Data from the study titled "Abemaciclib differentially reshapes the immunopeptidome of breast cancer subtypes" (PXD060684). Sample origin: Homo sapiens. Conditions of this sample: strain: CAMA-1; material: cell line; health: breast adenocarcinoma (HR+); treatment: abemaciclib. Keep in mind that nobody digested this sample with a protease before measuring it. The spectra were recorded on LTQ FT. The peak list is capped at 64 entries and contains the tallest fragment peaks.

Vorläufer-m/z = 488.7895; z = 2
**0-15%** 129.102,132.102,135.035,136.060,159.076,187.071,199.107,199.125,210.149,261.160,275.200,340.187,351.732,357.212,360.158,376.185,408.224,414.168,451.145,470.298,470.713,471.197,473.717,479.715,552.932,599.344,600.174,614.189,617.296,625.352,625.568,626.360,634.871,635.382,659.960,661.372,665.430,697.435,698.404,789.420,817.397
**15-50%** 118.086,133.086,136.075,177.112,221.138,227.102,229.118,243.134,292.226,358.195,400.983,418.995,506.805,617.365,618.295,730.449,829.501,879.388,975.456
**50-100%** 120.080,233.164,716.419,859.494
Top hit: FLDKILEV, very strong, 99%
Chemical formula: C47H77N9O13; Mass error: +0.4 ppm; Bond coverage: 6 of 7; Source protein: DnaJ homolog subfamily C member 3 (DNAJC3, Q13217); Location: 176-183; Protein's organism: Homo sapiens; Observed mass: 975.564 Da
Ion assignments:
118.086 → y1
120.080 → Imm-F
229.118 → y2-H2O
233.164 → a2
261.160 → b2
357.212 → b6-NH3++
376.185 → b3
470.298 → internal LDKI
617.365 → b5
698.404 → y6-H2O
716.419 → y6
730.449 → b6
829.501 → y7
859.494 → b7